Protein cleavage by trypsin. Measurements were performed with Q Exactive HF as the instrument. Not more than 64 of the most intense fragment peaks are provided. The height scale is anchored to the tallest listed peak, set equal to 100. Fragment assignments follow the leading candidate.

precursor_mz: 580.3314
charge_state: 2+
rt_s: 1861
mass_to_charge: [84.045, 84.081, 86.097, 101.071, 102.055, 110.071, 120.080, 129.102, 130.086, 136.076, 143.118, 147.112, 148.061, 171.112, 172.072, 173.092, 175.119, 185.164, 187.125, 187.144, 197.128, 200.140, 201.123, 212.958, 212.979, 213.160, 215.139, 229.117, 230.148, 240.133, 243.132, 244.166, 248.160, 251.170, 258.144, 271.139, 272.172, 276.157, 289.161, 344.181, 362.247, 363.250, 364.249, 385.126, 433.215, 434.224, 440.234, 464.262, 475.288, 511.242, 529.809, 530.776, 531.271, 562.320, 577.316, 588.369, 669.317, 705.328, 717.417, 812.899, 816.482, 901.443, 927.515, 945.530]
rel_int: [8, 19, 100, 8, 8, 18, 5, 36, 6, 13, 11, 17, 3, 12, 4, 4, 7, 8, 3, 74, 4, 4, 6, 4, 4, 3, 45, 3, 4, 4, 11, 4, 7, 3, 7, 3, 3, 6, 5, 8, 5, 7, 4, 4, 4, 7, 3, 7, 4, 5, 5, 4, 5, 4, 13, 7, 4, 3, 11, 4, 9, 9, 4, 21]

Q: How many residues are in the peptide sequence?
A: Length: 10 residues.

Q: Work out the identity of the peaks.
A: 147.112 (y1 +K), 276.157 (y2 +E), 475.288 (y4 +AK), 588.369 (y5 +L), 717.417 (y6 +E), 816.482 (y7 +V), 945.530 (y8 +E), 529.809 (y9^2 +L), 215.139 (b2 +TL), 344.181 (b3 +E), 129.102 (y1-18), 130.086 (y1-17), 258.144 (y2-18), 927.515 (y8-18), 464.262 (y8-18^2), 197.128 (b2-18), 187.144 (a2), 200.140 (int. AK), 201.123 (int. EV-28), 229.117 (int. EV), 243.132 (int. LE), 84.045 (imm E-18), 84.081 (imm K-17), 86.097 (imm L/I), 102.055 (imm E)

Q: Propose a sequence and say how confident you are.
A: TLEVELAKEK (very strong, 99%)